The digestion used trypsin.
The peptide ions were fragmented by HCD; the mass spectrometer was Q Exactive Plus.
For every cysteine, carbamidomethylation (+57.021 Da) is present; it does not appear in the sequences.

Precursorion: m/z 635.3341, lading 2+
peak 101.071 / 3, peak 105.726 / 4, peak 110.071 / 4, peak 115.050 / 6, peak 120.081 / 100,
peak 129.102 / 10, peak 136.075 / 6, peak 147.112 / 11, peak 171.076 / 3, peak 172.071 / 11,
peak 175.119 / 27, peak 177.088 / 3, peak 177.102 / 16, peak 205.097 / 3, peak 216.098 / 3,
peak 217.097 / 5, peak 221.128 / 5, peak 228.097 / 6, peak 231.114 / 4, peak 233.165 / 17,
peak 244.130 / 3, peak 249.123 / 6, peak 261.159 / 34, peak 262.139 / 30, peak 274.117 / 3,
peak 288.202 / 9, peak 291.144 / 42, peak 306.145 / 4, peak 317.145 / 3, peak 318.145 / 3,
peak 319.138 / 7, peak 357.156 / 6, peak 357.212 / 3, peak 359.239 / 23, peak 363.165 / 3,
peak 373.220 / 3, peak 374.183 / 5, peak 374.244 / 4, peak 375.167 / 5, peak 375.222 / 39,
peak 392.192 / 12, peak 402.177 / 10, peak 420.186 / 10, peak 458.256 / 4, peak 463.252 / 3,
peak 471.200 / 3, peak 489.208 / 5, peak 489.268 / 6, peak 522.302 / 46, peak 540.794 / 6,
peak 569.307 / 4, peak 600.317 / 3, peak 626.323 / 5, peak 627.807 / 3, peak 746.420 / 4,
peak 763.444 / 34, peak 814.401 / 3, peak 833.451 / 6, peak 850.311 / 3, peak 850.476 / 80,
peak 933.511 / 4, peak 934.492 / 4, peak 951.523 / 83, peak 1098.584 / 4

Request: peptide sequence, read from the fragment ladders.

At charge 2+, a precursor m/z of 635.3341 gives a neutral mass of 1268.654 Da.

With water plus a proton (19.018) as the starting point, the y ladder from the C-terminus reads:
y1 175.119: +156.101 = R
y2 288.202: +113.083 = L/I
y3 359.239: +71.037 = A
y4 522.302: +163.063 = Y
y6 763.444: +241.142 = tentatively L/I + Q, order unknown
y7 850.476: +87.032 = S
y8 951.523: +101.047 = T
y9 1098.584: +147.061 = F
Gap between the last y ion and the whole peptide (MH+): 171.08 = tentatively G + N, order unknown

b series, read from the N-terminus, starting from a proton (1.007):
b(n) 115.050: +114.043 = perhaps N, or G + G
b(n) 172.071: +57.021 = G
b(n) 319.138: +147.067 = F
b(n) 420.186: +101.048 = T

These steps get as far as [114.043]GFTS[241.142]YALR, leaving the gaps open. I and L are not distinguished.

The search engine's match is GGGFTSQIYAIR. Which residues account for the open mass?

GG weighs 114.043, for the gap of 114.043.
QI weighs 241.143, for the gap of 241.142.
Whole peptide: calculated 1268.651 Da, measured 1268.654.

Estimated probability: 99%
Peak labels: 120.081 -> imm(F); 951.523 -> y8; 850.476 -> y7; 522.302 -> y4; 291.144 -> a4; 763.444 -> y6; 175.119 -> y1; 359.239 -> y3; 177.102 -> int(GF-CO); 392.192 -> a5; 172.071 -> b3; 420.186 -> b5; 402.177 -> b5-H2O; 288.202 -> y2; 319.138 -> b4; 540.794 -> y9-H2O^2; 249.123 -> int(FT); 136.075 -> imm(Y); 115.050 -> b2; 833.451 -> y7-NH3; 489.208 -> b6-H2O; 626.323 -> parent-H2O^2; 221.128 -> int(FT-CO); 1098.584 -> y9; 306.145 -> int(GFT); 933.511 -> y8-H2O; 231.114 -> int(FT-H2O); 934.492 -> y8-NH3; 569.307 -> y10-H2O^2; 746.420 -> y6-NH3; 101.071 -> imm(Q); 363.165 -> int(GGFT); 205.097 -> int(GF); 317.145 -> int(TSQ); 216.098 -> int(SQ)